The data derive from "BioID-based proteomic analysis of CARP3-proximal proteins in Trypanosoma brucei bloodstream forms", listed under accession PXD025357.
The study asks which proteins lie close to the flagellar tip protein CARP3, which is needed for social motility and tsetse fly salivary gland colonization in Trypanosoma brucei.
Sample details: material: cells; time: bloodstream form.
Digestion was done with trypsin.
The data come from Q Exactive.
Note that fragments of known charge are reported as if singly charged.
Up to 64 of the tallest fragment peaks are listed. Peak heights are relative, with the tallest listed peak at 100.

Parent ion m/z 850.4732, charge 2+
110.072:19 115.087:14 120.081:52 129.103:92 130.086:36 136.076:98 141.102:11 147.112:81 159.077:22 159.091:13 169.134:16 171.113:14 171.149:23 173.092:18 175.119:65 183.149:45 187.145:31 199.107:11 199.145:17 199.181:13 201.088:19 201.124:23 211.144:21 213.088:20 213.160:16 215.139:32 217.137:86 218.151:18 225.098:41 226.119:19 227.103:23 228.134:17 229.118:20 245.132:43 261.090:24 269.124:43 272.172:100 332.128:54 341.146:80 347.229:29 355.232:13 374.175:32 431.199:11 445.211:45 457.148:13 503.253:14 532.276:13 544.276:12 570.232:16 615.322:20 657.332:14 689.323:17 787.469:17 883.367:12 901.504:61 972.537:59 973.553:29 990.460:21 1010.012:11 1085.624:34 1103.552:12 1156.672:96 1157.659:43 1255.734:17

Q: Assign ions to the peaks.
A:
y1 +K	147.112
y3 +SL	347.229
y7	787.469
y8 +N	901.504
y9 +A	972.537
y10 +L	1085.624
y11 +A	1156.672
y12 +V	1255.734
b2 +IM	245.132
b3 +E	374.175
b4 +A	445.211
b5 +V	544.276
b6 +A	615.322
y1-H2O	129.103
y1-NH3	130.086
a2	217.137
internal MEA	332.128
internal AVAL	355.232
internal MEAV	431.199

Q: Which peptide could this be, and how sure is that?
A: IMEAVALANAQQISLK
Match confidence: almost certain, 99%

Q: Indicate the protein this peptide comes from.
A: Cilia- and flagella-associated protein 45 (Tb08.4A8.180, Q57UZ3), residues 245 to 260.